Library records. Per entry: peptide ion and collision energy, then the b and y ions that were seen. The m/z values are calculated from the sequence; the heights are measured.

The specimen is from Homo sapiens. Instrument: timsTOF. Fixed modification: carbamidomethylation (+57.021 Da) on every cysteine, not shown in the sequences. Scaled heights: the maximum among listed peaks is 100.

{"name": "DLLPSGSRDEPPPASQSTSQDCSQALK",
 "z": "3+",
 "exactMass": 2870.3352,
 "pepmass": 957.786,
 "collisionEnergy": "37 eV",
 "ms2": [[526.2871, 56, "b5"], [632.8120, 65, "b12^2"], [676.8092, 68, "y12^2"], [706.3552, 49, "y6"], [716.8570, 53, "b14^2"], [720.3252, 100, "y13^2"], [821.3822, 44, "y7"], [824.4023, 69, "b16^2"], [867.9183, 54, "b17^2"], [901.4229, 47, "y17^2"], [949.4407, 17, "y8"], [1070.5112, 72, "b10"], [1167.5641, 39, "b11"], [1265.5774, 33, "y24^2"]]}

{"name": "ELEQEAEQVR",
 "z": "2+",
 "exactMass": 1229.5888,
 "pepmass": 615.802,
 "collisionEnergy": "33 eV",
 "ms2": [[372.1765, 69, "b3"], [402.2459, 86, "y3"], [500.2351, 59, "b4"], [531.2885, 55, "y4"], [602.3256, 69, "y5"], [731.3682, 60, "y6"], [859.4268, 100, "y7"], [957.4160, 19, "b8"], [988.4694, 48, "y8"], [1056.4844, 51, "b9"]]}

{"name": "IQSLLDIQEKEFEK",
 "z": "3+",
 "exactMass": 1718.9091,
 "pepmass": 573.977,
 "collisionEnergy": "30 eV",
 "ms2": [[329.1819, 34, "b3"], [423.2238, 48, "y3"], [442.2660, 73, "b4"], [525.7769, 40, "y8^2"], [552.2664, 29, "y4"], [555.3501, 28, "b5"], [583.2904, 42, "y9^2"], [639.8325, 100, "y10^2"], [649.3535, 18, "b11^2"], [670.3770, 12, "b6"], [680.3614, 53, "y5"], [696.3745, 47, "y11^2"], [739.8905, 100, "y12^2"], [803.9198, 40, "y13^2"], [809.4039, 73, "y6"], [937.4625, 33, "y7"], [1050.5466, 28, "y8"], [1165.5735, 32, "y9"], [1278.6576, 21, "y10"]]}

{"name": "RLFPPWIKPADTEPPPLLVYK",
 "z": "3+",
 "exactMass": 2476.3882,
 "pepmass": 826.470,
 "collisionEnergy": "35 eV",
 "ms2": [[514.3137, 63, "b4"], [661.3744, 11, "b11^2"], [720.3926, 100, "y13^2"], [732.4655, 31, "y6"], [776.4196, 72, "b13^2"], [797.4457, 29, "b6"], [910.5298, 84, "b7"], [926.5710, 47, "y8"], [1035.0828, 78, "b18^2"], [1439.7781, 37, "y13"]]}

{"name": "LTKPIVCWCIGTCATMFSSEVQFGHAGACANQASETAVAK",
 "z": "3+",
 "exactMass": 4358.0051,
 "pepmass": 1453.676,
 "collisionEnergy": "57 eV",
 "ms2": [[317.2183, 85, "y3"], [553.3708, 43, "b5"], [618.3457, 7, "y6"], [652.4392, 46, "b6"], [793.3730, 100, "y16^2"], [812.4698, 23, "b7"], [904.4734, 7, "y9"], [998.5492, 7, "b8"], [1008.9814, 18, "y20^2"], [1018.5164, 56, "y10"], [1073.5027, 40, "y21^2"], [1456.1736, 53, "b25^2"], [1660.8008, 34, "b14"]]}

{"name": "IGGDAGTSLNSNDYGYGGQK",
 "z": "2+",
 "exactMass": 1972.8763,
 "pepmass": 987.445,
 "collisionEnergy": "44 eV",
 "ms2": [[332.1928, 76, "y3"], [343.1612, 62, "b4"], [389.2143, 39, "y4"], [471.2198, 44, "b6"], [572.2675, 63, "b7"], [609.2991, 52, "y6"], [659.2995, 38, "b8"], [772.3624, 100, "y7"], [772.3835, 42, "b9"], [887.3894, 43, "y8"], [1001.4323, 22, "y9"], [1088.4644, 9, "y10"], [1202.5284, 10, "b13"], [1315.5913, 49, "y12"], [1402.6233, 29, "y13"]]}

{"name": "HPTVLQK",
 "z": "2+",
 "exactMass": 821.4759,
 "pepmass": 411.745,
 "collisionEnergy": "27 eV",
 "ms2": [[235.1190, 50, "b2"], [275.1714, 88, "y2"], [388.2554, 100, "y3"], [435.2350, 39, "b4"], [487.3239, 32, "y4"], [676.3777, 25, "b6"]]}

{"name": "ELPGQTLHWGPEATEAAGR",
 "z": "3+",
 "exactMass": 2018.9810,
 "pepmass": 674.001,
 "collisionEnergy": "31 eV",
 "ms2": [[374.2146, 51, "y4"], [503.2572, 45, "y5"], [572.7727, 100, "y11^2"], [604.3049, 33, "y6"], [641.3022, 49, "y12^2"], [675.3420, 42, "y7"], [697.8442, 51, "y13^2"], [748.3680, 46, "y14^2"], [804.3846, 24, "y8"], [840.9081, 17, "y16^2"], [889.4344, 57, "y17^2"], [901.4374, 24, "y9"], [958.4589, 40, "y10"], [1281.5970, 21, "y12"]]}

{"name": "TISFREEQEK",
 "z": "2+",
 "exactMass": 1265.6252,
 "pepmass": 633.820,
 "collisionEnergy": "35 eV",
 "ms2": [[276.1554, 55, "y2"], [302.1711, 23, "b3"], [404.2140, 57, "y3"], [605.3406, 39, "b5"], [662.2991, 57, "y5"], [734.3832, 45, "b6"], [818.4003, 25, "y6"], [863.4258, 58, "b7"], [991.4843, 63, "b8"], [1052.5007, 100, "y8"], [1120.5270, 93, "b9"]]}

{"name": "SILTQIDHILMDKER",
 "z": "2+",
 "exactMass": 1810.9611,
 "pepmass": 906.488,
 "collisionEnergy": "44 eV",
 "ms2": [[415.2551, 23, "b4"], [432.2565, 42, "y3"], [543.3137, 42, "b5"], [547.2834, 18, "y4"], [656.3978, 24, "b6"], [678.3239, 31, "y5"], [771.4247, 26, "b7"], [791.4080, 15, "y6"], [904.4921, 25, "y7"], [908.4836, 100, "b8"], [1041.5510, 52, "y8"], [1156.5779, 38, "y9"], [1269.6620, 12, "y10"], [1380.7191, 50, "b12"]]}

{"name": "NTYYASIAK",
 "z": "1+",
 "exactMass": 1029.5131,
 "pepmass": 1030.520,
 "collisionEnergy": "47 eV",
 "ms2": [[331.2340, 100, "y3"], [418.2660, 49, "y4"], [489.3031, 46, "y5"], [613.2617, 35, "b5"], [700.2937, 35, "b6"], [813.3777, 33, "b7"], [815.4298, 14, "y7"], [884.4149, 36, "b8"]]}

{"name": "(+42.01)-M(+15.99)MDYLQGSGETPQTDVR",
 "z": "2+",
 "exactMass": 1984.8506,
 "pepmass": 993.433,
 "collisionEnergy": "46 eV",
 "ms2": [[389.2143, 79, "y3"], [715.3734, 11, "y6"], [816.4210, 77, "y7"], [1002.4850, 93, "y9"], [1089.5171, 100, "y10"], [1146.5386, 60, "y11"], [1274.5972, 65, "y12"], [1387.6812, 26, "y13"], [1665.7715, 11, "y15"]]}

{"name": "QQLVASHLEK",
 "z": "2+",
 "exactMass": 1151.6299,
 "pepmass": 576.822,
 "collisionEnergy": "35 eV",
 "ms2": [[257.1244, 12, "b2"], [276.1554, 22, "y2"], [370.2085, 24, "b3"], [389.2395, 26, "y3"], [469.2769, 8, "b4"], [526.2984, 40, "y4"], [613.3304, 31, "y5"], [627.3461, 12, "b6"], [684.3675, 100, "y6"], [764.4050, 19, "b7"], [783.4359, 60, "y7"], [896.5200, 39, "y8"], [1024.5786, 12, "y9"]]}